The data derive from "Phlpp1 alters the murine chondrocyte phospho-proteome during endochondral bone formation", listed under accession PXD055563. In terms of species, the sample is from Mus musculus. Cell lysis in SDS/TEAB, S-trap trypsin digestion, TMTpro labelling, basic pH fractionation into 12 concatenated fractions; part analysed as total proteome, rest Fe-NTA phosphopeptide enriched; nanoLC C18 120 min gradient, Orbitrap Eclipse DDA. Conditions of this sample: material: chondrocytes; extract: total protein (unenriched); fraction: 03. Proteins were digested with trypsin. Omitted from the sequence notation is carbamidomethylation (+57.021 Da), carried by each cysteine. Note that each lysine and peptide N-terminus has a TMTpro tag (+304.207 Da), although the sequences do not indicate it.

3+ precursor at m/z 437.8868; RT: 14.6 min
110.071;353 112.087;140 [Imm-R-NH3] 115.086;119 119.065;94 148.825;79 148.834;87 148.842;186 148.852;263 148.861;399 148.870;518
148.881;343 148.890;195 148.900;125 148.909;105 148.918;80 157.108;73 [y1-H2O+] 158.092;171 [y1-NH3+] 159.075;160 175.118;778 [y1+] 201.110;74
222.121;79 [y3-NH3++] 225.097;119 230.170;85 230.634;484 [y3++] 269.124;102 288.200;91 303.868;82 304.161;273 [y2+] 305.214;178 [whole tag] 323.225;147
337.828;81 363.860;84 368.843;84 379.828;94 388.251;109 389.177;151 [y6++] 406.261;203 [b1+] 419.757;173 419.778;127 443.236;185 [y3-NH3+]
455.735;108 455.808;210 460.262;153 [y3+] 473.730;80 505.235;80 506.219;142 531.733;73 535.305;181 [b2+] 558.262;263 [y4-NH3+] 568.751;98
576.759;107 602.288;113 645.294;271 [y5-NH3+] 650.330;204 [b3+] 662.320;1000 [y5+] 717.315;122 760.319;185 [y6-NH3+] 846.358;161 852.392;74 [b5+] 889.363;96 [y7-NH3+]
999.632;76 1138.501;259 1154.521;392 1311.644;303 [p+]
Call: TEN[Deamidated]SDRER
ID confidence: 0.99
Chemical formula: C45[13C]7H87N15[15N]2O22
Calculated monoisotopic mass: 1310.6387 Da
Explained intensity: 45%
Backbone bonds with an ion: 6 of 7
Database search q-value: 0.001
Residues whose order the peaks leave open: S4-D5